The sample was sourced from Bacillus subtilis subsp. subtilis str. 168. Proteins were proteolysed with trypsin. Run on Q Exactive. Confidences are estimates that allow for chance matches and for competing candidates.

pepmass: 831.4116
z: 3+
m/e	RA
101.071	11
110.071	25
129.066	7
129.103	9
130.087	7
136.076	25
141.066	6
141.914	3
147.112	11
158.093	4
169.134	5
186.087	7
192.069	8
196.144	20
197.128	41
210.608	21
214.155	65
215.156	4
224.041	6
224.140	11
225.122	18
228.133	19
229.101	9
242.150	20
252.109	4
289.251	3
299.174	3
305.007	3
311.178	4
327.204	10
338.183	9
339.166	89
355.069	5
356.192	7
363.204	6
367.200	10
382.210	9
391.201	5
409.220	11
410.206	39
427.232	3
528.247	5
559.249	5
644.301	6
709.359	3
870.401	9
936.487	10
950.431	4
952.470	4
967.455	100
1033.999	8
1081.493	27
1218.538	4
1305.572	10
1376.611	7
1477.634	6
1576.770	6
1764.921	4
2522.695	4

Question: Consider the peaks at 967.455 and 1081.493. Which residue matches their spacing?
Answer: The two peaks differ by 114.038; this matches asparagine (N), residue mass 114.043.

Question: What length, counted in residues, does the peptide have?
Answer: Peptide length = 23 residues.

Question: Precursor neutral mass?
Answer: Using (m/z − 1.00728) × 3, the mass is 2491.213 Da.

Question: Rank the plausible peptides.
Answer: QLNAYGGIVVTASHNPPEYNGYK
Match confidence: 99%
Competing matches: none

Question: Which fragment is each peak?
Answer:
ion	m/z
a1	101.071
imm. H	110.071
y1-18	129.103
y1-17	130.087
imm. Y	136.076
y1	147.112
int NA-28	158.093
int NA	186.087
a2	214.155
a2 isotope	215.156
b2-18	224.140
b2-17	225.122
int LN	228.133
b2	242.150
int HN	252.109
int GGIV	327.204
b3-18	338.183
b3-17	339.166
b3	356.192
y3	367.200
b4-18	409.220
b4-17	410.206
b4	427.232
y5	644.301
y7	870.401
y8-17	950.431
y8	967.455
y9	1081.493
y10	1218.538
y11	1305.572
y12	1376.611
y14	1576.770

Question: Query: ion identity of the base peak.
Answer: Ion y8 is the peak at m/z 967.455: the last 8 residues (PPEYNGYK), charge 1+.

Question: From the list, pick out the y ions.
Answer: y1, y3, y5, y7, y8, y9, y10, y11, y12 and y14.